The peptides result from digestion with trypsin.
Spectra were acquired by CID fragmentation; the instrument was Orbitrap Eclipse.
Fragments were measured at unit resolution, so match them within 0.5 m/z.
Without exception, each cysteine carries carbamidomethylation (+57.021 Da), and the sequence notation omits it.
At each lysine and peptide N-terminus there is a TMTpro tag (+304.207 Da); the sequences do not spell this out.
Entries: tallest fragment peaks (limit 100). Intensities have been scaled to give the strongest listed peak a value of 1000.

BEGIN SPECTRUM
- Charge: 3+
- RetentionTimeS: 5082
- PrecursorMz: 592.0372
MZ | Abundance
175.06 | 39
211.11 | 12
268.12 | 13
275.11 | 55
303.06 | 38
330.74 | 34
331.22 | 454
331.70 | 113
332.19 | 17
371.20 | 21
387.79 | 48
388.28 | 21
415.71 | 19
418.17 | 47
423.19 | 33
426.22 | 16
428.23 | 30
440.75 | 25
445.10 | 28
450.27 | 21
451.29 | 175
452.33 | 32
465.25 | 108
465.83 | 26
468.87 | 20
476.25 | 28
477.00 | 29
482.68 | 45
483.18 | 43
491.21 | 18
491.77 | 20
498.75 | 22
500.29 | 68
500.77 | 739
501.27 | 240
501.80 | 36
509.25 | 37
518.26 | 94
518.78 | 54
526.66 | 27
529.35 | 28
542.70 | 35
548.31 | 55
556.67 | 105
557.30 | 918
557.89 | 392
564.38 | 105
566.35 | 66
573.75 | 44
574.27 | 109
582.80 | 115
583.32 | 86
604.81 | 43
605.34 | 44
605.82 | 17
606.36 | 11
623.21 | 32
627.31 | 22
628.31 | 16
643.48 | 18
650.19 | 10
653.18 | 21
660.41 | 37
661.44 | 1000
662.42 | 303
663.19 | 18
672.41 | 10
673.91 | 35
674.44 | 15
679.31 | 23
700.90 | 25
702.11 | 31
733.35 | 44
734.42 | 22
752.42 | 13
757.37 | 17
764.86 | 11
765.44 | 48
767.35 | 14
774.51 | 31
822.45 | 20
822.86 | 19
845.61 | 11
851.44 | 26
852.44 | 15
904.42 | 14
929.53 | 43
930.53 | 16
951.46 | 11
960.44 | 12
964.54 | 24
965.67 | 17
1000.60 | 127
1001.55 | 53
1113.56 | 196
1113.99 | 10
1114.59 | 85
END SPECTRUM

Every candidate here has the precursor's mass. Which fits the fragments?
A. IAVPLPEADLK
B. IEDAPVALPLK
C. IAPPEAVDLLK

Selected: B, IEDAPVALPLK.

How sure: firm
What each peak is: 451.29 is y1; 564.38 is y2; 661.44 is y3; 331.22 is y3(2+); 774.51 is y4; 387.79 is y4(2+); 845.61 is y5; 556.67 is y8(2+); 733.35 is b4; 929.53 is b6; 465.25 is b6(2+); 1000.60 is b7; 500.77 is b7(2+); 1113.56 is b8; 529.35 is b2-H2O; 452.33 is y1+i; 734.42 is b4+i; 930.53 is b6+i; 1001.55 is b7+i